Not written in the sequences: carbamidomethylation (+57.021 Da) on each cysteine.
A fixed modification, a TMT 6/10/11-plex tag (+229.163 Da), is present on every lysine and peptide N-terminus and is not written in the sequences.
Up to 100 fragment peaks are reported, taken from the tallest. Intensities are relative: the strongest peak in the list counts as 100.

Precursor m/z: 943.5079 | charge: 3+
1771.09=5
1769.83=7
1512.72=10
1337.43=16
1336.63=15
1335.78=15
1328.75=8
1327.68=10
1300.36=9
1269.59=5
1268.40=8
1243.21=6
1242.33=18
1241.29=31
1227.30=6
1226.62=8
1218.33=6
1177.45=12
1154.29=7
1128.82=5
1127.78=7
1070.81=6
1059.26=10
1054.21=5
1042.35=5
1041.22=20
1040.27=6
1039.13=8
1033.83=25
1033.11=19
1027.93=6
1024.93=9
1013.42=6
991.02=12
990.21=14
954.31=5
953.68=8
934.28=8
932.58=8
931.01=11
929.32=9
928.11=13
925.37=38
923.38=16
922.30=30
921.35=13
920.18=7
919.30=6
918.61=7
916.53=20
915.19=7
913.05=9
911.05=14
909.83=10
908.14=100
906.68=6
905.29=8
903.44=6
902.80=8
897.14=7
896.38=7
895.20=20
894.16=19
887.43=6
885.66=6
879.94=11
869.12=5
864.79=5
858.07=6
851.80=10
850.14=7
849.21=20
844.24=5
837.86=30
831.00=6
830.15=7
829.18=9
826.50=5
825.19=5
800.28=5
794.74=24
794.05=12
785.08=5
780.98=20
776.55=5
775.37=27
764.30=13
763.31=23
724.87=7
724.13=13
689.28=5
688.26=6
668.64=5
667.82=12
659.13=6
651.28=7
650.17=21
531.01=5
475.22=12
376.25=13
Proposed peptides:
1. DSQSSDKQILNIYDLCNK | firm
Modified residues: only the fixed ones; Chemical formula: C113[13C]12H205N28[15N]3O40S; Monoisotopic mass: 2827.4994 Da; Mass error: +0.9 ppm; Share of listed intensity explained: 24%; Backbone bonds with an ion: 9 of 17; Neutral mass: 2827.502 Da
Peak assignments: 837.86 b11 2+, 1033.83 b14 2+, 763.31 y4, 650.17 y3, 780.98 b10 2+, 849.21 b6, 1041.22 y6, 894.16 b12 2+, 724.13 b9 2+, 764.30 y4 M+1, 376.25 y1, 667.82 b8 2+, 1039.13 y13-H2O 2+, 1268.40 y8, 850.14 b6 M+1, 1769.83 b12-H2O, 1154.29 y7, 651.28 y3 M+1, 1269.59 y8 M+1, 1042.35 y6 M+1

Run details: The biological source of the sample is Homo sapiens. Conditions of this sample: run type: fraction series; material: hiPSC-derived pancreatic endocrine cells and adult pancreatic islets (mixed in TMT pool); extract: basic pH reversed-phase peptide fraction. The proteins had been digested by trypsin. MS2 spectra: CID, acquired on Orbitrap Fusion. Low-resolution MS/MS; allow 0.5 m/z on fragment masses.